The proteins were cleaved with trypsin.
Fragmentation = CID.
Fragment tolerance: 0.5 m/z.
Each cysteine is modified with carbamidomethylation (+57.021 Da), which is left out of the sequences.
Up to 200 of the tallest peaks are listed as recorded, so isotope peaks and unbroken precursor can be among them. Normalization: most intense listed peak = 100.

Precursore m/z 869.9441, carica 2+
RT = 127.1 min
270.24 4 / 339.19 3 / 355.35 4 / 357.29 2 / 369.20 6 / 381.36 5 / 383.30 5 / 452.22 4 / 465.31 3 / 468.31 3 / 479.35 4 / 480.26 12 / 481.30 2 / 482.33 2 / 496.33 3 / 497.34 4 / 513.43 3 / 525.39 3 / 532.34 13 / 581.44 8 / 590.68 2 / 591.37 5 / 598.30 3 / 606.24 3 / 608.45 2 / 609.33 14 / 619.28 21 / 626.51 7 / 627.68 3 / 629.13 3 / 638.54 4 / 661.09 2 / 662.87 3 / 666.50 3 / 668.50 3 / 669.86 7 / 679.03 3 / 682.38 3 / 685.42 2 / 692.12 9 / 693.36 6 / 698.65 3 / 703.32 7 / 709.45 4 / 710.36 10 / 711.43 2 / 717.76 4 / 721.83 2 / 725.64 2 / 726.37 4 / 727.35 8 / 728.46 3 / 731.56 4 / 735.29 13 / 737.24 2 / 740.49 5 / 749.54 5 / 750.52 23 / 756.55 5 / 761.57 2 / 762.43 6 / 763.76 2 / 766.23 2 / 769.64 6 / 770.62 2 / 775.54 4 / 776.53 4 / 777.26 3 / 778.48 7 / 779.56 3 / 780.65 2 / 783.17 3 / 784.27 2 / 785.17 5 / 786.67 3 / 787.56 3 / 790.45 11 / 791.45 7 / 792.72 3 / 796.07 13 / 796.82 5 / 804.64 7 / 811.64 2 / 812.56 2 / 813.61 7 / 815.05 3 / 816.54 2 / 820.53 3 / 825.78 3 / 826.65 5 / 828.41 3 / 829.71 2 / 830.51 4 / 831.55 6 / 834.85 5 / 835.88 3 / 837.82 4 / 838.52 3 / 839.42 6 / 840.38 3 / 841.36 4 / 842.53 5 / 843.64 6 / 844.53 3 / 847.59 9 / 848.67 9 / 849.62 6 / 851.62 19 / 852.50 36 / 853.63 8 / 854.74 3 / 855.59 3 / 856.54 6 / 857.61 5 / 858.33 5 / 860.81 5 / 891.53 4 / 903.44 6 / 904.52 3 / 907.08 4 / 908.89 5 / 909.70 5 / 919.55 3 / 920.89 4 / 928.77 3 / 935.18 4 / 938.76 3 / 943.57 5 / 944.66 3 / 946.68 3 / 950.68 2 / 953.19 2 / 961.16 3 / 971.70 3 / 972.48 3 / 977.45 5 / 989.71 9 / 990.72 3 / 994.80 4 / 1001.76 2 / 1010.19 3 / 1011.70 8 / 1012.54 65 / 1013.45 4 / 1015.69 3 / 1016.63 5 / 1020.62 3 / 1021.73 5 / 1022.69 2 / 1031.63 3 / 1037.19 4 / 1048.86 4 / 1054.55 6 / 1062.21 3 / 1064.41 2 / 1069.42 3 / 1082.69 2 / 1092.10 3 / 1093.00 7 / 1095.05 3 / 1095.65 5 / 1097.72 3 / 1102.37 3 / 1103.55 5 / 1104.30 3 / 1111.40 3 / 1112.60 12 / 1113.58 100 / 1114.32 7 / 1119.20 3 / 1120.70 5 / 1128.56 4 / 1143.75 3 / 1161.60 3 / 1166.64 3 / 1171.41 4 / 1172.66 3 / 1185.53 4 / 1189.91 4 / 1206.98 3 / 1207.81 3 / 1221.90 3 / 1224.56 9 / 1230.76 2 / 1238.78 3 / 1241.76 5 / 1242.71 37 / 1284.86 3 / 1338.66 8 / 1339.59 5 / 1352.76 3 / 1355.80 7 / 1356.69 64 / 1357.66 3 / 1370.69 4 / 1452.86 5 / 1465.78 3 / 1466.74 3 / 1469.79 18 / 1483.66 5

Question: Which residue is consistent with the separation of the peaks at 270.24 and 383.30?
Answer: The match is leucine or isoleucine (L/I): gap 113.06, residue mass 113.08.

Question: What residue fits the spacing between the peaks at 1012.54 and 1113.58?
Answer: The gap equals 101.04 and corresponds to threonine (T), which has a residue mass of 101.05.

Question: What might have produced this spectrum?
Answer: LGVLNETFDMSYLTK[+8.0142] (prob. 0.99)

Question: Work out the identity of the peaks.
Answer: b3 (270.24), b4 (383.30), b5-H2O (479.35), b5-NH3 (480.26), b5-NH3 iso1 (481.30), b5 (497.34), y4 (532.34), b6-NH3 (609.33), y5 (619.28), b7-H2O (709.45), b7-NH3 (710.36), b7-NH3 iso1 (711.43), b7 (727.35), b7 iso1 (728.46), y12++ (735.29), y6 (750.52), y7-H2O (847.59), b8-H2O (856.54), b9 (989.71), b9 iso1 (990.72), y8 (1012.54), y8 iso1 (1013.45), y9 (1113.58), y10-H2O (1224.56), y10 (1242.71), y11 (1356.69), y11 iso1 (1357.66), b12 (1370.69), b13-H2O (1465.78), y12 (1469.79), b13 (1483.66)

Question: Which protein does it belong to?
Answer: DUF4393 domain-containing protein (NWMN_0274, A0A0H3KFS4), residues 184 to 198.

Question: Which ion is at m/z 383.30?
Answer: Ion b4 is the peak at m/z 383.30: the first 4 residues (LGVL), charge 1+.